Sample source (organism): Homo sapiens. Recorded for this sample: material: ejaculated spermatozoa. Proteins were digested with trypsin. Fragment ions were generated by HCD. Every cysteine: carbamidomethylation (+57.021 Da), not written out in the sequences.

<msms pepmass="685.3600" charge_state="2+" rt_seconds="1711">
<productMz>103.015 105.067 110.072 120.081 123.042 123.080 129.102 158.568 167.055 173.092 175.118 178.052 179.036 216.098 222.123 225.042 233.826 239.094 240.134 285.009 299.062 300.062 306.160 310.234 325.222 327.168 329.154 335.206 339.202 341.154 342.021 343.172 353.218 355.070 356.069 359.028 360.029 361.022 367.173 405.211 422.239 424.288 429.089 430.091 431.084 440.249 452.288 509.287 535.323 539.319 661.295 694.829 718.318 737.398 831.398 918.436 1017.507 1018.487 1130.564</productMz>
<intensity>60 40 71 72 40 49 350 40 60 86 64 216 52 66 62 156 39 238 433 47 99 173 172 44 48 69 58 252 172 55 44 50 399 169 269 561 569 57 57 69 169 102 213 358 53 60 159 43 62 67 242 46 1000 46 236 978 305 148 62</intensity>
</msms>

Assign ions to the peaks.
175.118 -> y(1), 306.160 -> y(2), 661.295 -> y(5), 718.318 -> y(6), 831.398 -> y(7), 918.436 -> y(8), 1017.507 -> y(9), 240.134 -> b(2), 353.218 -> b(3), 452.288 -> b(4), 539.319 -> b(5), 222.123 -> b(2)-H2O, 335.206 -> b(3)-H2O, 325.222 -> a(3)

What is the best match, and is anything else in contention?
[-17.0265]-QKIVSIGPEEMR
Conf.: almost certain

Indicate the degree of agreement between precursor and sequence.
The m/z calculates to 685.3608, so the error is -1.2 ppm.

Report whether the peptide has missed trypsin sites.
1; cleavage was missed after K2.